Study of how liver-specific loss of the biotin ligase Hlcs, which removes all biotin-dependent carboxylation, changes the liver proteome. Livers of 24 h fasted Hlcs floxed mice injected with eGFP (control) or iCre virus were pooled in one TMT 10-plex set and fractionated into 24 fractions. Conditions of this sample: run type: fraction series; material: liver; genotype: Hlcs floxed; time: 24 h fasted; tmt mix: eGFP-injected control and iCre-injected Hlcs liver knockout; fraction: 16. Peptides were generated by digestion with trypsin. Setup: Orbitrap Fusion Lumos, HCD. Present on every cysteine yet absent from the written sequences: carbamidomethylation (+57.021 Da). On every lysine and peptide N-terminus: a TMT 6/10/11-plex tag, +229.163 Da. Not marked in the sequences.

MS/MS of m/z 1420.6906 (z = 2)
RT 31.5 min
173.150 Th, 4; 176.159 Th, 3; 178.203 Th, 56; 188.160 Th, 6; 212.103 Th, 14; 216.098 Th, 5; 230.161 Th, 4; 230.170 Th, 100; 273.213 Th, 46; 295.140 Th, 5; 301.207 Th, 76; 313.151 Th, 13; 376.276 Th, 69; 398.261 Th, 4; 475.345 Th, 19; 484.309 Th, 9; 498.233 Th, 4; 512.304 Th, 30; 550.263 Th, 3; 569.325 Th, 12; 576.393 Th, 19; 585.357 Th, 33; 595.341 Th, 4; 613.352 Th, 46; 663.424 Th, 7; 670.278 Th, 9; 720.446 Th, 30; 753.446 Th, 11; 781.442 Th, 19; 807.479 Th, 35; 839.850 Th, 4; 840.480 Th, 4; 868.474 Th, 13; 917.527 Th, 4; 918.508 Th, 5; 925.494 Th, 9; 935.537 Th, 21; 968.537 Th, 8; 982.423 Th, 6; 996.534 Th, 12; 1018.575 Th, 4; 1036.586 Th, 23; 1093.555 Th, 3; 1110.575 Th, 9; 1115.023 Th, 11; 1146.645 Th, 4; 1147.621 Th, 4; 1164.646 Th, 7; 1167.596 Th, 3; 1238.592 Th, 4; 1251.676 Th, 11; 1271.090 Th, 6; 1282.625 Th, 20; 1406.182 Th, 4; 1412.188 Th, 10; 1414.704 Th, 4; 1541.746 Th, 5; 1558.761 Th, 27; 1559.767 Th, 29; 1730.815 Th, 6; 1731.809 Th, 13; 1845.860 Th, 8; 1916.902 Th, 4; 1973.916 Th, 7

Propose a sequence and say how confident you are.
APNTPASGANGDGSM[+31.9898]SQTQSGSTVK
Assignment confidence: 90%

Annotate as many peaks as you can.
376.28 → y1
475.35 → y2
576.39 → y3
663.42 → y4
720.45 → y5
807.48 → y6
935.54 → y7
1036.59 → y8
1164.65 → y9
1251.68 → y10
1414.70 → y11
1558.76 → y13
1730.82 → y15
301.21 → b1
398.26 → b2
512.30 → b3
613.35 → b4
781.44 → b6
868.47 → b7
925.49 → b8
996.53 → b9
1110.58 → b10
1167.60 → b11
1282.63 → b12
917.53 → y7-H2O
918.51 → y7-NH3
1018.58 → y8-H2O
1147.62 → y9-NH3
1541.75 → y13-NH3
595.34 → b4-H2O
1093.56 → b10-NH3
273.21 → a1
484.31 → a3
585.36 → a4
753.45 → a6
840.48 → a7
968.54 → a9
1412.19 → precursor-NH3^2+
212.10 → int. PN
216.10 → int. NT
295.14 → int. PNT-H2O
313.15 → int. PNT
498.23 → int. PASGAN
230.17 → intact tag
1559.77 → y13 isotope